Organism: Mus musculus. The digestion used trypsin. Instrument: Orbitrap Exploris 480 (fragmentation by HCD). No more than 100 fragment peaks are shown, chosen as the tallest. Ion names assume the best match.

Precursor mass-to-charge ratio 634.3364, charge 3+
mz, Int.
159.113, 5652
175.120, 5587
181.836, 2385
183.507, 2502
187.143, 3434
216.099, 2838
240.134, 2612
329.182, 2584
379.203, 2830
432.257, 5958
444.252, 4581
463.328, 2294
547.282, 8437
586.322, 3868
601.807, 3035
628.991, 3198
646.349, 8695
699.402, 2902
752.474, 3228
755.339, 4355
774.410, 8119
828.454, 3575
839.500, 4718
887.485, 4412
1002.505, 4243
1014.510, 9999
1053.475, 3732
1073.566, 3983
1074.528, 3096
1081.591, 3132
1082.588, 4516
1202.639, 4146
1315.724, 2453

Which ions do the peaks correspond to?
175.120 (y1), 432.257 (y3), 547.282 (y4), 646.349 (y5), 774.410 (y6), 887.485 (y7), 444.252 (y7²⁺), 1002.505 (y8), 1073.566 (y9), 601.807 (y10²⁺), 586.322 (b5), 699.402 (b6), 828.454 (b7), 1014.510 (b9), 379.203 (y6-NH3²⁺), 240.134 (b2-H2O), 216.099 (internal SQ), 329.182 (internal SQL)

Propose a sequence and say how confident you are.
KESQLLEADLQVDKER (0.99)

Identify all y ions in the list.
y1, y3, y4, y5, y6, y7, y8, y9 and y10.